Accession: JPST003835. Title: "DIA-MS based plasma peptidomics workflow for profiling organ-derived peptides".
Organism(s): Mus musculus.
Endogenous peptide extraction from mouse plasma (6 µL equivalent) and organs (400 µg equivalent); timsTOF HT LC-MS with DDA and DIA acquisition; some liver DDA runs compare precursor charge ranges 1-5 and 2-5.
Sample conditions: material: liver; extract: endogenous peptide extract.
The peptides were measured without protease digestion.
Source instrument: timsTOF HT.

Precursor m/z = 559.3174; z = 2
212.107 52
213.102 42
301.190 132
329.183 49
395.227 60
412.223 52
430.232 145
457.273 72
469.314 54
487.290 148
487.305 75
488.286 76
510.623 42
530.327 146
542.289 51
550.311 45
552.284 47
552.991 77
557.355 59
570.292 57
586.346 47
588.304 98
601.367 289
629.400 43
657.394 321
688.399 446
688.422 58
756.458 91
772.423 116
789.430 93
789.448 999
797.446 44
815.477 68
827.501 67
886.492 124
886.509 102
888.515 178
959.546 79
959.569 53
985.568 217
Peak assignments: 530.327 = y5+ | 601.367 = y6+ | 301.190 = y6++ | 688.399 = y7+ | 789.448 = y8+ | 395.227 = y8++ | 888.515 = y9+ | 959.546 = y10+ | 329.183 = b4+ | 430.232 = b5+ | 588.304 = b7+ | 815.477 = b9+ | 886.492 = b10+ | 985.568 = b11+ | 772.423 = y8-NH3+ | 212.107 = b3-H2O+ | 412.223 = b5-H2O+ | 570.292 = b7-H2O+ | 797.446 = b9-H2O+ | 550.311 = parent-H2O++
Proposed sequence: GTAVTSAKVAVN
Reliability: 0.99
Modifications: none | Calculated mass: 1116.6139 Da | Bonds covered: 9 of 11 | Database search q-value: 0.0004 | From protein: Serine hydrolase BPHL (Bphl, Q8R164) | Position in protein: 36-47 | Species: Mus musculus | Stretches of unproven order: G1-T2, K8-V9